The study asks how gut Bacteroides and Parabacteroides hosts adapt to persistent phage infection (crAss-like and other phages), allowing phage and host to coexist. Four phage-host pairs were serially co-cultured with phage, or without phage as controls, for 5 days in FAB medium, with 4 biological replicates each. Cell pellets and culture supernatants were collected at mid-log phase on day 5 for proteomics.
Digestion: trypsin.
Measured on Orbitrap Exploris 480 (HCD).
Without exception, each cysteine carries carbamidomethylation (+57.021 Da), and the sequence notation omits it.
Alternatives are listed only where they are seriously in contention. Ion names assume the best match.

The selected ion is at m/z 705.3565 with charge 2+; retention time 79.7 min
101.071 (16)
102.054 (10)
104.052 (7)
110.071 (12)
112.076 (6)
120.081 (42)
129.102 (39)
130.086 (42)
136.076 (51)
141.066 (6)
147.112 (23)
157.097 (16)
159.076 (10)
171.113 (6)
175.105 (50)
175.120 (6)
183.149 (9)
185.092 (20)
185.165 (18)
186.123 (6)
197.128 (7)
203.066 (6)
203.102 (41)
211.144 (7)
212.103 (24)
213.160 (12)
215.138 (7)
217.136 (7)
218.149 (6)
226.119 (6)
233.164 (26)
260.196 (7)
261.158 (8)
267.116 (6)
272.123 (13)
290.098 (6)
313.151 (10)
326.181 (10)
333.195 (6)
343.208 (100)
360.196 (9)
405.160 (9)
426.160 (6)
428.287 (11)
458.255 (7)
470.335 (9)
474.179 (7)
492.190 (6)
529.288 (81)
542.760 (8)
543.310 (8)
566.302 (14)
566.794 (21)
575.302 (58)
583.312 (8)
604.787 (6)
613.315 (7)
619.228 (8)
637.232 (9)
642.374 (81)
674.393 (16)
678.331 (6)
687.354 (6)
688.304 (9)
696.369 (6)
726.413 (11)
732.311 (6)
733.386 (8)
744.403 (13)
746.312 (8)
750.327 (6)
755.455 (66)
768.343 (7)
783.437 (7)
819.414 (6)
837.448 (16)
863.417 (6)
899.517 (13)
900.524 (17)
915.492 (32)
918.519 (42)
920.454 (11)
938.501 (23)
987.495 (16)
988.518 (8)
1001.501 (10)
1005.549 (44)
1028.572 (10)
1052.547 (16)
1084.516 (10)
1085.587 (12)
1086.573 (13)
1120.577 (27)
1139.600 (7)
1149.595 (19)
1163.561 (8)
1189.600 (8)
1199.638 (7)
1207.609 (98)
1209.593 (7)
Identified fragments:
- 175.120: y1 +R
- 343.208: y3 +PA
- 529.288: y4 +W
- 642.374: y5 +L
- 755.455: y6 +I
- 918.519: y7 +Y
- 1005.549: y8 +S
- 1120.577: y9 +D
- 1207.609: y10 +S
- 203.102: b2 +TT
- 405.160: b4 +SD
- 492.190: b5 +S
- 768.343: b7 +YI
- 326.181: y3-NH3
- 988.518: y8-NH3
- 1189.600: y10-H2O
- 185.092: b2-H2O
- 272.123: b3-H2O
- 474.179: b5-H2O
- 750.327: b7-H2O
- 863.417: b8-H2O
- 175.105: a2
- 203.066: internal SD
- 290.098: internal SDS
- 136.076: imm Y
Suggested sequence: TTSDSYILWPAR
Conf.: confident
Mass error: -0.2 ppm | Intensity explained: 46% | Backbone bonds with an ion: 9 of 11 | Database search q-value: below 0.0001 | Precursor neutral mass: 1408.698 Da | Order not fixed by the main ion series: P10-A11
Likely also present: LFPNTYGM[Oxidation]PLIK [z=2] - y1 147.112, y2 260.196, b2 261.158, y4 470.335, y6 674.393, y7 837.448, y8 938.501, y9 1052.547, y10 1149.595